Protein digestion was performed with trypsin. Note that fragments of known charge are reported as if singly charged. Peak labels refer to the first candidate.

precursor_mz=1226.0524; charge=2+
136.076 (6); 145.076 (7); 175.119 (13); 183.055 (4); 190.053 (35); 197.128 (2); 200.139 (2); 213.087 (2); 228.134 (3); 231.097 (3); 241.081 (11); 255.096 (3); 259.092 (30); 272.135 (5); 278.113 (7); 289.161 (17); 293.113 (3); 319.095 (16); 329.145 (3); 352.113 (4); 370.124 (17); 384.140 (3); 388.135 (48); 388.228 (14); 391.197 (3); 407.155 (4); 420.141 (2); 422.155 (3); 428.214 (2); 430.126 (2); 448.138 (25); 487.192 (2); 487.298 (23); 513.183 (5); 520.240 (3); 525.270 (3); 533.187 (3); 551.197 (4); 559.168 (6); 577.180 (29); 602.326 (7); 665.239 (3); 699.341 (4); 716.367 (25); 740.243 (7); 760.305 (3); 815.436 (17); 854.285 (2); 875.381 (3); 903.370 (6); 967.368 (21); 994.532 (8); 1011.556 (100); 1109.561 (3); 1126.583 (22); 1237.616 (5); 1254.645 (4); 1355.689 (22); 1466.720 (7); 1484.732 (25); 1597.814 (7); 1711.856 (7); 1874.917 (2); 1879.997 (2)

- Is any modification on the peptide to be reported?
  Reportable modification: yes; acetylation on the N-terminus and oxidation on M1.

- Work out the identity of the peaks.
  175.119: y1 +R | 289.161: y2 +N | 388.228: y3 +V | 487.298: y4 +V | 602.326: y5 +D | 716.367: y6 +N | 815.436: y7 +V | 1011.556: y9 +PV | 1126.583: y10 +D | 1254.645: y11 +Q | 1355.689: y12 +T | 1484.732: y13 +E | 1597.814: y14 +I | 1711.856: y15 +N | 1874.917: y16 +Y | 190.053: b1 +(ac)-M(ox) | 319.095: b2 +E | 448.138: b3 +E | 577.180: b4 +E | 740.243: b5 +Y | 854.285: b6 +N | 967.368: b7 +I | 272.135: y2-NH3 | 699.341: y6-NH3 | 994.532: y9-NH3 | 1109.561: y10-NH3 | 1237.616: y11-NH3 | 1466.720: y13-H2O | 255.096: b2-CH4SO | 384.140: b3-CH4SO | 430.126: b3-H2O | 513.183: b4-CH4SO | 559.168: b4-H2O | 903.370: b7-CH4SO | 420.141: a3 | 197.128: int PV | 200.139: int NI-CO | 213.087: int DP | 228.134: int NI | 231.097: int ET | 241.081: int EE-H2O | 259.092: int EE | 278.113: int YN | 293.113: int EY | 329.145: int VND | 370.124: int EEE-H2O | 388.135: int EEE | 391.197: int YNI | 407.155: int EYN | 422.155: int EEY | 428.214: int VVND | 520.240: int EYNI | 525.270: int PVVND | 551.197: int EEEY | 136.076: Imm-Y

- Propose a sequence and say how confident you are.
  (ac)-M(ox)EEEYNIETQDPVVNDVVNR
Estimated confidence: secure, 99%